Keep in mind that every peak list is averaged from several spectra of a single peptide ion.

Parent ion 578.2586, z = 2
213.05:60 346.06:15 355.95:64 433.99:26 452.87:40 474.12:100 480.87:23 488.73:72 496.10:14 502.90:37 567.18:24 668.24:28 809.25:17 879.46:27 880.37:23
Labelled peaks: y4 = 474.12, y6 +GH = 668.24, b2 +DP = 213.05, b10-H2O²⁺ = 496.10
Sequence: DPAGM[Oxidation]GHPTEK
Match probability: 0.90
Lower-ranked matches: none
Modified residues: oxidation on M5 | Chemical formula: C47H74N14O18S | Monoisotopic mass: 1154.5026 Da | Intensity explained: 35% | Cleavages seen: 3 of 10

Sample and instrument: Organism of origin: Zea mays. Method used for fragmentation: HCD. Fragments were measured at unit resolution, so match them within 0.5 m/z.